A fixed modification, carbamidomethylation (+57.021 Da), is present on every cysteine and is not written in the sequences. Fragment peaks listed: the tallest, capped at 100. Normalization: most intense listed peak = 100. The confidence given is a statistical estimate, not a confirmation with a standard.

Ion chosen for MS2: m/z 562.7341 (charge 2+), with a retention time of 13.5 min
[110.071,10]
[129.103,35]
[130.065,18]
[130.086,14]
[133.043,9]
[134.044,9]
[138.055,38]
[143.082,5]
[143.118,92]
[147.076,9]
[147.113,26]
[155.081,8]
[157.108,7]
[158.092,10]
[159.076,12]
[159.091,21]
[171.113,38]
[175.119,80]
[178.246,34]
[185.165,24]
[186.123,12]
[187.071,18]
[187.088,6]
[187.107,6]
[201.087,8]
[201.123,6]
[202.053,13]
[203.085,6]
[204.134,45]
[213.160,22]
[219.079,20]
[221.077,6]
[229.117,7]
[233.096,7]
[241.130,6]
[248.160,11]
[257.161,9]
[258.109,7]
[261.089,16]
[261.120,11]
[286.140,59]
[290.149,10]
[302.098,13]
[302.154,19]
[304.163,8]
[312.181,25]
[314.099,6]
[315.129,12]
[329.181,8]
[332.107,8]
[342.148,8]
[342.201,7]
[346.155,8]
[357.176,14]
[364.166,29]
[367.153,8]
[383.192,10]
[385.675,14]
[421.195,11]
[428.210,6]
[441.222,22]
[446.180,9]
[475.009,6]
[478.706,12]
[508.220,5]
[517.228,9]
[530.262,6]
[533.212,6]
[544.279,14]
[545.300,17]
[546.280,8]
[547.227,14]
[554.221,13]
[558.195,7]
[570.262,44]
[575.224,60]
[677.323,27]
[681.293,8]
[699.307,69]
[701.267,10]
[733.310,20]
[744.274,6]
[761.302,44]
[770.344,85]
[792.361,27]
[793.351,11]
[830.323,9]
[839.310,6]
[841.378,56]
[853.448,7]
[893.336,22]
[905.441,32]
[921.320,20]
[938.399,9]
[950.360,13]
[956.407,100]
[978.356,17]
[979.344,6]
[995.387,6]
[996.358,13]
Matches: {"RECEWCGK": 0.99}
Modifications: only the fixed ones; Precursor error: -0.2 ppm; Share of listed intensity explained: 22%; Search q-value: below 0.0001; Residues the ladder does not order: R1-E2
Identified fragments:
575.224	b4+
204.134	y2+
761.302	b5+
129.103	y1-H2O+
364.166	y3+
147.113	y1+
159.091	imm. W
733.310	a5+
978.356	b7+
130.086	y1-NH3+
547.227	a4+
950.360	y7-H2O+
554.221	parent-NH3++
186.123	y2-H2O+
133.043	imm. C(cam)
446.180	b3+
346.155	y3-H2O+
558.195	b4-NH3+
187.107	y2-NH3+
839.310	y6+
744.274	b5-NH3+
533.212	y4-NH3+

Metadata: The specimen is from Moorella thermoacetica ATCC 39073. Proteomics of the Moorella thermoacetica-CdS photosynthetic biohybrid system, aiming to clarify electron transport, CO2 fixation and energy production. The sample: strain: ATCC 39073. Digestion: trypsin. MS2 spectra: HCD, acquired on Orbitrap Fusion Lumos.